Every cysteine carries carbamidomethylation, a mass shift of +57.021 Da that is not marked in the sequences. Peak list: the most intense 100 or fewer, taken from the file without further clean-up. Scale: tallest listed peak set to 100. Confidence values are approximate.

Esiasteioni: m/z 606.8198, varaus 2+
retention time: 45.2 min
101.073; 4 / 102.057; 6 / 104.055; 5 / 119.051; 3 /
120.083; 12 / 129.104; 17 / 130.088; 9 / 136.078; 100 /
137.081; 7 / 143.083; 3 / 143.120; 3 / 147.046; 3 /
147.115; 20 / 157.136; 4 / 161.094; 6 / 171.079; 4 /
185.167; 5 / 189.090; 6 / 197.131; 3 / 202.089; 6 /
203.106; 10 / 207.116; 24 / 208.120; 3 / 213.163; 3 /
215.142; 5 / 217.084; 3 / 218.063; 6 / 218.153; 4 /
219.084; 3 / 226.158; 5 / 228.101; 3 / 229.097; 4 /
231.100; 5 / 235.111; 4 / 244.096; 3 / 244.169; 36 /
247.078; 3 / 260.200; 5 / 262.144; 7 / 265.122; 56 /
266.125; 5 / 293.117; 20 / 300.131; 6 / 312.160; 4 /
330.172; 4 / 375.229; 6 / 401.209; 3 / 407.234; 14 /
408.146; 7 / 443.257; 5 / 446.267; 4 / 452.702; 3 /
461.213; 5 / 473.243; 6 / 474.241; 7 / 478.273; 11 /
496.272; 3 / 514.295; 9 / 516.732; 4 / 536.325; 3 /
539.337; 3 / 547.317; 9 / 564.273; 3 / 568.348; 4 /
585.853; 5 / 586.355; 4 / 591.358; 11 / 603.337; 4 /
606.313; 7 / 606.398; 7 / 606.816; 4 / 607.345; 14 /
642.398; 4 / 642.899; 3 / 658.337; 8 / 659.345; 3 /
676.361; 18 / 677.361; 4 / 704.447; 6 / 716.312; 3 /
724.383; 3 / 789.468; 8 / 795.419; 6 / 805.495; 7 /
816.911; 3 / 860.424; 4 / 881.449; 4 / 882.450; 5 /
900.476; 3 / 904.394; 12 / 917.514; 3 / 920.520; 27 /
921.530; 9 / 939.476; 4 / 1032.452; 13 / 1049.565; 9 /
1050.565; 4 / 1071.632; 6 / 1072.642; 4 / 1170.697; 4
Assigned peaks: 147.12 y1+ +K; 244.17 y2+ +P; 407.23 y3+ +Y; 478.27 y4+ +A; 591.36 y5+ +I; 704.45 y6+ +L; 805.50 y7+ +T; 920.52 y8+ +D; 1049.57 y9+ +E; 293.12 b2+ +YE; 408.15 b3+ +D; 129.10 y1-H2O+; 130.09 y1-NH3+; 226.16 y2-H2O+; 265.12 a2+; 606.82 precursor++; 189.09 internal DT-CO; 197.13 internal TL-H2O; 207.12 internal AY-CO; 215.14 internal TL; 217.08 internal DT; 235.11 internal AY; 312.16 internal DTL-H2O; 330.17 internal DTL; 443.26 internal DTLI; 102.06 imm(E); 136.08 imm(Y); 137.08 imm(Y) M+1; 208.12 internal AY-CO M+1; 266.13 a2+ M+1; 921.53 y8+ M+1; 1050.57 y9+ M+1
Peptide candidates:
1. YEDTLIAYPK, confident, 99%
Molecular formula: C57H85N11O18 | Calculated mass: 1211.6074 Da | Mass error: +14.5 ppm | Intensity explained: 56% | Protein: DUF3013 family protein (RAK27_05055, A0AAW9K0F6) | Position in protein: 153-162 | Protein's organism: Carnobacterium maltaromaticum | Order taken from the database: none

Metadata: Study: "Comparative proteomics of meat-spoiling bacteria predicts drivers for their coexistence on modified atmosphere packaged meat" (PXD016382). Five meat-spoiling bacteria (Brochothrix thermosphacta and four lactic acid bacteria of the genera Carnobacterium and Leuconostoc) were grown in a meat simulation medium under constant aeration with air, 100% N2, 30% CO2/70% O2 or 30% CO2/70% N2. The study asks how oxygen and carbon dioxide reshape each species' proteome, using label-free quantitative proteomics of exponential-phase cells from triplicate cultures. Experimental condition: material: bacterial cells; medium: meat simulation medium; time: exponential growth phase. The protease here was trypsin. Instrument: Q Exactive HF-X; fragmentation: HCD.